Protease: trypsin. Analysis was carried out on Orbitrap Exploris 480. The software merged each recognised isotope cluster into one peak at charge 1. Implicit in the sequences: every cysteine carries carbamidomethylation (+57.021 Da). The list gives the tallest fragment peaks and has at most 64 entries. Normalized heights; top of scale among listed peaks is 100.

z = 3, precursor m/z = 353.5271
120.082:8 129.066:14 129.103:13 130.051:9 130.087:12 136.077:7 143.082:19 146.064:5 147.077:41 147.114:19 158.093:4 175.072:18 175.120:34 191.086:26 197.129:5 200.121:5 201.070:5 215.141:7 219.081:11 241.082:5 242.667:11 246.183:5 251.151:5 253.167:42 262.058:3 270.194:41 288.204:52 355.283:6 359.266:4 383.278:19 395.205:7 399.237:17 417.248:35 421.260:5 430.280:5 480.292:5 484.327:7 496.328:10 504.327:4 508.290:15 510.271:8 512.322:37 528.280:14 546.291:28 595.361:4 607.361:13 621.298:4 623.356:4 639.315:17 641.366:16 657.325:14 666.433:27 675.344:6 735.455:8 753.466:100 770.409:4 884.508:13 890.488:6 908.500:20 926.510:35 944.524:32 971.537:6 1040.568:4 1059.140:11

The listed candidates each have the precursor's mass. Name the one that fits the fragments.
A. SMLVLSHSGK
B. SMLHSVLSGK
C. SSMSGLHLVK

C - SSMSGLHLVK. Matched fragment ions of the b and y series: 3 for A, 3 for B and 9 for C.

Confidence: 99%
Assigned peaks: 753.466 (y7), 147.077 (a2), 666.433 (y6), 147.114 (y1), 175.072 (b2), 129.103 (y1-H2O), 884.508 (y8), 130.087 (y1-NH3), 496.328 (y4), 735.455 (y7-H2O), 395.205 (int. SGLH), 971.537 (y9), 246.183 (y2), 421.260 (int. GLHL), 359.266 (y3)